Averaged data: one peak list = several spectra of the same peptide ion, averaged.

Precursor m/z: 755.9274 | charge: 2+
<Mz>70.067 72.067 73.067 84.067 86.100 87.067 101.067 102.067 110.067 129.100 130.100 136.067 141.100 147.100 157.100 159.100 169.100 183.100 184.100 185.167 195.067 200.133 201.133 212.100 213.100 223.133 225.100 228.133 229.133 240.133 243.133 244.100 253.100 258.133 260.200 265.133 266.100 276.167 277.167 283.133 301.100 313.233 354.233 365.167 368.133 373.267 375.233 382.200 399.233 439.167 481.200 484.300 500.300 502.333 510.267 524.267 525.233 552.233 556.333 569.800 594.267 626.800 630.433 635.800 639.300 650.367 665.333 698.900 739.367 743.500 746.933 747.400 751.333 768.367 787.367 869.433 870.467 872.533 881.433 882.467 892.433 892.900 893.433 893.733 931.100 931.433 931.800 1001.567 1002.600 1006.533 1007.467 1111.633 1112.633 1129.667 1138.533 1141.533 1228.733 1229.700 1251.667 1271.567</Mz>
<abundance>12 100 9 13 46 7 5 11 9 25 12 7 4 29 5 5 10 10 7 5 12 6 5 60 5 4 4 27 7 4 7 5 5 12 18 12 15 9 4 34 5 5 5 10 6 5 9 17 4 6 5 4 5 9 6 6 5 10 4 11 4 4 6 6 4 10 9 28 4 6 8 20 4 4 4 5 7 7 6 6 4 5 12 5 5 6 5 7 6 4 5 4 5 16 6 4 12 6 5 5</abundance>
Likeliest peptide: NPAVQEEIKEIIK 99%
Monoisotopic mass: 1509.8403 Da; Protein: Amino acid transporter heavy chain SLC3A1 (Slc3a1, Q64319); Protein positions: 286-298; Protein's organism: Rattus norvegicus
Annotation:
ion	m/z
imm. P	70.067
y1-H2O	129.100
b2	212.100
b2+i	213.100
y2	260.200
b3-H2O	265.133
b3	283.133
y3	373.267
b4	382.200
y4-H2O	484.300
y4	502.333
b5	510.267
y9-H2O^2	556.333
b10^2	569.800
y5	630.433
b6	639.300
y11^2	650.367
y12^2	698.900
y6	743.500
precursor-H2O^2	746.933
precursor-NH3^2	747.400
b7-NH3	751.333
b7	768.367
y7	872.533
b8	881.433
y8	1001.567
y9-H2O	1111.633
y9-NH3	1112.633
y9	1129.667
b10	1138.533
y10	1228.733
b11	1251.667

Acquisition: The sample was taken from Rattus norvegicus. Fragmentation technique: CID.